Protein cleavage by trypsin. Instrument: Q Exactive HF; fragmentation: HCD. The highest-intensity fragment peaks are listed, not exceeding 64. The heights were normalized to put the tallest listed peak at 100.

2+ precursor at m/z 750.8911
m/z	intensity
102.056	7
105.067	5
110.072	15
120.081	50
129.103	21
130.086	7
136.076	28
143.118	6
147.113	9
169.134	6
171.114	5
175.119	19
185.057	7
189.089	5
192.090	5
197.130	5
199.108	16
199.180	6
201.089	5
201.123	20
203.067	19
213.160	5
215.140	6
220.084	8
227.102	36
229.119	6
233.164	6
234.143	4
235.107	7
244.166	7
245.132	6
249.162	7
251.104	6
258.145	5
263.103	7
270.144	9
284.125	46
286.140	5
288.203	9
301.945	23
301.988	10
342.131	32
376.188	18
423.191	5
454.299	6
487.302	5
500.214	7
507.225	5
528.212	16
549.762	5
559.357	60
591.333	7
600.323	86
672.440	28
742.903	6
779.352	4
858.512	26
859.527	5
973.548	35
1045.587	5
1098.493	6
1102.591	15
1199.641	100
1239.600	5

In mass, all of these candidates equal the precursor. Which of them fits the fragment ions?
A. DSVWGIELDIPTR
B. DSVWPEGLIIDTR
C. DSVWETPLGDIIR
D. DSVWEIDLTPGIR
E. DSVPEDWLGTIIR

DSVPEDWLGTIIR, labeled E. The b and y ion matches total 4 for A, 4 for B, 5 for C, 5 for D and 10 for E.

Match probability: 99%
Fragment matches:
* 102.06 = E immonium
* 143.12 = int. LG-CO
* 169.13 = int. VP-CO
* 171.11 = int. LG
* 175.12 = y1+
* 185.06 = b2-H2O+
* 197.13 = int. VP
* 199.11 = int. PE-CO
* 203.07 = b2+
* 215.14 = int. TI
* 227.10 = int. PE
* 284.13 = b3-H2O+
* 288.20 = y2+
* 342.13 = int. PED
* 528.21 = int. PEDW
* 559.36 = y5+
* 600.32 = y10++
* 672.44 = y6+
* 858.51 = y7+
* 973.55 = y8+
* 1102.59 = y9+
* 1199.64 = y10+